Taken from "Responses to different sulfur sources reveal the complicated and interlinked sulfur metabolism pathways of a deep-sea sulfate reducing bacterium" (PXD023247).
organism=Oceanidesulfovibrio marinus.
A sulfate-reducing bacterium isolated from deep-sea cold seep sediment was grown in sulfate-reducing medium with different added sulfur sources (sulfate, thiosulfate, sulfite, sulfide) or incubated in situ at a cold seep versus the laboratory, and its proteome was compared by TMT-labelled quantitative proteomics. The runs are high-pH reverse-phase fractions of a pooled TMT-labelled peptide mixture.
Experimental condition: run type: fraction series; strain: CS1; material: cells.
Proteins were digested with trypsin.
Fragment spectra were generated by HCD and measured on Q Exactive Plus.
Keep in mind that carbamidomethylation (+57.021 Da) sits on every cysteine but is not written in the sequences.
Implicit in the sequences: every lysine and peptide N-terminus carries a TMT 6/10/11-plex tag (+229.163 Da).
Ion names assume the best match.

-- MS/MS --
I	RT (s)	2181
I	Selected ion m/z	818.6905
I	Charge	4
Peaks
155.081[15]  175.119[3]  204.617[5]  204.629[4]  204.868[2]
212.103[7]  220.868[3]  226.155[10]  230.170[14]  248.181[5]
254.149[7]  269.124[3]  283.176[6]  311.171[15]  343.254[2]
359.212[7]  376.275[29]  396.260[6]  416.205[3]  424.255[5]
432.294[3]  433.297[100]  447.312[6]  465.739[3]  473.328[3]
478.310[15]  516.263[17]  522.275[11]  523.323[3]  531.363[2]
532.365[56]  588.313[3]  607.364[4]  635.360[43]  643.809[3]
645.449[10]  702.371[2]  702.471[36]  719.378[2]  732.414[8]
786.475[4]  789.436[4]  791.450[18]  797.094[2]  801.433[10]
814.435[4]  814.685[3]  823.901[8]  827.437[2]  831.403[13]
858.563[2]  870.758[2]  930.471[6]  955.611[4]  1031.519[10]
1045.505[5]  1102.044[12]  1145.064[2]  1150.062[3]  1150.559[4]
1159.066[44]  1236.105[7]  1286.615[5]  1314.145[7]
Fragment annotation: 376.275 (y1) | 433.297 (y2) | 532.365 (y3) | 645.449 (y4) | 702.471 (y5) | 858.563 (y7) | 955.611 (y8) | 478.310 (y8 2+) | 359.212 (b1) | 588.313 (b3) | 831.403 (b6) | 930.471 (b7) | 1031.519 (b8) | 823.901 (b13 2+) | 1045.505 (b18 2+) | 1102.044 (b19 2+) | 1159.066 (b20 2+) | 1236.105 (b22 2+) | 1314.145 (b24 2+) | 1150.062 (b20-H2O 2+) | 1150.559 (b20-NH3 2+) | 155.081 (PG internal) | 212.103 (NP internal) | 254.149 (PGV internal) | 269.124 (NPG internal) | 311.171 (PGVG internal) | 424.255 (PGVGL internal) | 523.323 (PGVGLV internal) | 230.170 (intact tag)
Assignment: ETQGGEVTPSGW(+31.99)RPGSTTLNPGVGLVGK (0.80) or something unlisted (0.20)